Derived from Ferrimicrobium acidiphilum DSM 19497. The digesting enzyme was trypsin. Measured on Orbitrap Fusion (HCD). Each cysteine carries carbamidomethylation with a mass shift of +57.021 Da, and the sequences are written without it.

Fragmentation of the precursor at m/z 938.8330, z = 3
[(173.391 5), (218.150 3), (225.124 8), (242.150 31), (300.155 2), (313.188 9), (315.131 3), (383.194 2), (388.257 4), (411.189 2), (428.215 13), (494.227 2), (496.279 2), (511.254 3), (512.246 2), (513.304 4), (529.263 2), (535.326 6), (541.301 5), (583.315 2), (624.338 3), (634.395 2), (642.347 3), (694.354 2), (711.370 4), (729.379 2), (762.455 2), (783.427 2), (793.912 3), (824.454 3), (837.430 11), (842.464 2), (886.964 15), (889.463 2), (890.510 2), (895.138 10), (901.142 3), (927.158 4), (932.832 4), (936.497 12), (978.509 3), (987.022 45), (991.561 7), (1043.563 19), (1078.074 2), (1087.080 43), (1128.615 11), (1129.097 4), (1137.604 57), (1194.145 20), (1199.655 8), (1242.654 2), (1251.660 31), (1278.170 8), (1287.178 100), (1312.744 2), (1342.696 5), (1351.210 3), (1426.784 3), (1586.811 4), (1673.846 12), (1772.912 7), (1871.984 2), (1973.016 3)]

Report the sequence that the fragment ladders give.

The precursor, m/z 938.8330 with charge state 3+, has neutral mass 2813.477 Da.

In the y series, reading runs from the C-terminus and begins at water plus a proton (19.018):
y2 218.150: +199.132 = a gap that may be A + K (this step gives no order)
y4 388.257: +170.107 = a gap that may be A + V, or G + L/I (this step gives no order)
y5 535.326: +147.069 = F
y6 634.395: +99.069 = V
y7 762.455: +128.060 = Q
y8 890.510: +128.055 = Q
y9 991.561: +101.051 = T
y10 1128.615: +137.054 = H
y11 1199.655: +71.040 = A
y12 1312.744: +113.089 = L/I
y13 1426.784: +114.040 = N
y14 1586.811: +160.027 = C(+57.02)
y15 1673.846: +87.035 = S
y16 1772.912: +99.066 = V
y17 1871.984: +99.072 = V
What remains between the final y ion and the whole peptide (MH+)? 942.50 = residues not identified by this step

b ions in order from the N-terminus, measured from a proton (1.007):
b2 242.150: +241.143 = a gap that may be L/I + Q (this step gives no order)
b3 313.188: +71.038 = A
b4 428.215: +115.027 = D
b5 541.301: +113.086 = L/I
b6 642.347: +101.046 = T
b7 729.379: +87.032 = S
b8 842.464: +113.085 = L/I

The complement of y 1871.984 lies 101.04 from b 842.464: T

Partial sequence: <241.143>ADLTSLTVVSCNLAHTQQVF<170.107><199.132>. Leu and Ile weigh the same, so both are written L.

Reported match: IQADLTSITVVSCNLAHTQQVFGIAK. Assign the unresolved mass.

IQ weighs 241.143, for the gap of 241.143.
GI weighs 170.106, for the gap of 170.107.
AK weighs 199.132, for the gap of 199.132.
Total: 2813.475 Da calculated, 2813.477 Da from the precursor.

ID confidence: 99%
What each peak is: 1287.178 is y24^2, 1137.604 is y21^2, 987.022 is y18^2, 1087.080 is y20^2, 1251.660 is y23^2, 242.150 is b2, 1194.145 is y22^2, 1043.563 is y19^2, 886.964 is y16^2, 428.215 is b4, 936.497 is y17^2, 1673.846 is y15, 1128.615 is y10, 837.430 is y15^2, 313.188 is b3, 225.124 is b2-17, 1278.170 is y24-18^2, 1199.655 is y11, 1772.912 is y16, 991.561 is y9, 535.326 is y5, 1342.696 is y25-17^2, 541.301 is b5, 388.257 is y4, 711.370 is b7-18, 1129.097 is y21-17^2, 513.304 is a5, 1586.811 is y14, 932.832 is precursor-18^3, 315.131 is int QAD, 1351.210 is y25^2, 824.454 is b8-18, 624.338 is b6-18, 218.150 is y2, 642.347 is b6, 793.912 is y14^2, 901.142 is y25^3, 1426.784 is y13, 978.509 is y18-17^2, 729.379 is b7, 890.510 is y8, 1078.074 is y20-18^2, 1312.744 is y12, 842.464 is b8, 634.395 is y6, 411.189 is b4-17, 762.455 is y7, 300.155 is int ADL, 496.279 is y9^2, 1871.984 is y17